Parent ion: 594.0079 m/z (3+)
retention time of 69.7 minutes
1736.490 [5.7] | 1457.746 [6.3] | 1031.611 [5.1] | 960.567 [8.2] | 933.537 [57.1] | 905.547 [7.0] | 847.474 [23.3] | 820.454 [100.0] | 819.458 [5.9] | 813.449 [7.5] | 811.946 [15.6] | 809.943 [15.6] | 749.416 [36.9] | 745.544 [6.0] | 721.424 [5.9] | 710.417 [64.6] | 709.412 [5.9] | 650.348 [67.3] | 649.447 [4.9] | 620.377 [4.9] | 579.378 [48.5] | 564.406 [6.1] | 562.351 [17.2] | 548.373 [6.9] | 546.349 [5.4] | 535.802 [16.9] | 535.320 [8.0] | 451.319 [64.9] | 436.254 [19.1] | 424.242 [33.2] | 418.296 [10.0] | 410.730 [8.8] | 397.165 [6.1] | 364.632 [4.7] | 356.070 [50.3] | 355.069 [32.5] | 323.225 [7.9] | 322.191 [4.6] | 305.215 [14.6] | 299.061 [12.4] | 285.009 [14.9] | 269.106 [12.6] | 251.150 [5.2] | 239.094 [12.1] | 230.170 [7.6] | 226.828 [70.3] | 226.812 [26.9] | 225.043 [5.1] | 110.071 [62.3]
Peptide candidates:
  [+304.2071]-MVDVALHMQK[+304.2071] 99%
Modified residues: a TMTpro tag on the N-terminus and a TMTpro tag on K10; Formula: C66[13C]14H136N16[15N]4O20S2; Calculated monoisotopic mass: 1779.0032 Da; Intensity explained: 65%; From protein: Glyceraldehyde-3-phosphate dehydrogenase (gapdh, Q6MP20)
Fragment annotation:
  110.071 immonium H
  251.150 internal LH
  269.106 internal HM
  305.215 whole tag
  397.165 internal HMQ
  424.242 y4²⁺
  436.254 b1
  451.319 y1
  535.320 b2
  535.802 b7²⁺
  562.351 y2-NH3
  579.378 y2
  650.348 b3
  710.417 y3
  721.424 a4
  749.416 b4
  820.454 b5
  847.474 y4
  905.547 a6
  933.537 b6
  960.567 y5

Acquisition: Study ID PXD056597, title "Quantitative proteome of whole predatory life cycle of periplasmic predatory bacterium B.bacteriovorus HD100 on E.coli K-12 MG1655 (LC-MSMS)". Source organism: Bdellovibrio bacteriovorus HD100. The sample: strain: HD100 and K-12 MG1655; material: cell pellet; genotype: wild type; medium: Ca/HEPES buffer. Digested with trypsin. Instrument used: Orbitrap Fusion Lumos.